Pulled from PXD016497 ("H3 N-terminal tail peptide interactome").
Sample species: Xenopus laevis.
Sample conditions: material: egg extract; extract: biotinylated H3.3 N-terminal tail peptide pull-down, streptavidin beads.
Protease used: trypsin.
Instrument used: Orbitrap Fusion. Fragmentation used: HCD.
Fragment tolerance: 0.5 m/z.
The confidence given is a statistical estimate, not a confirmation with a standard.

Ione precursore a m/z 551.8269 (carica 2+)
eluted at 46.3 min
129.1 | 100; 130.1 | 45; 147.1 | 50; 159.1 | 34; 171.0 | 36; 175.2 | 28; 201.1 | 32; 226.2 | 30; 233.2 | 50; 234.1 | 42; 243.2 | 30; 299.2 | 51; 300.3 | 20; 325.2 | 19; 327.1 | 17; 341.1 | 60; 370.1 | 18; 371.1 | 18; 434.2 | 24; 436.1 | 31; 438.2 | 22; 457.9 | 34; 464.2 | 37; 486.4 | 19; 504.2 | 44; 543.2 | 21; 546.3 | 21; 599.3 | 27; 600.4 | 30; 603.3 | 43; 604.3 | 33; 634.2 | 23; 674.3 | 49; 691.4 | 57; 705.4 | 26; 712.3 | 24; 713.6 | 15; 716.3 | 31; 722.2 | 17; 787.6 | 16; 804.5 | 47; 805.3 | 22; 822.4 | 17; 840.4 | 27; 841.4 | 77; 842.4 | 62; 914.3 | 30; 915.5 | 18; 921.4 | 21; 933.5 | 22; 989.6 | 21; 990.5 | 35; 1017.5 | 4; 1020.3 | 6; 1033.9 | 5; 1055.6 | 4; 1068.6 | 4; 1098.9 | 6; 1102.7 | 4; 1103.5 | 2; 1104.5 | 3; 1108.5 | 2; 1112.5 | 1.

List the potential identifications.
LGQLSGLSLSK
Confidence: firm

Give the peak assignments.
129.1 y1-18, 147.1 y1, 171.0 b2, 234.1 y2, 299.2 b3, 434.2 y4, 486.4 y10-18(2+), 691.4 y7, 804.5 y8, 805.3 y8+i, 989.6 y10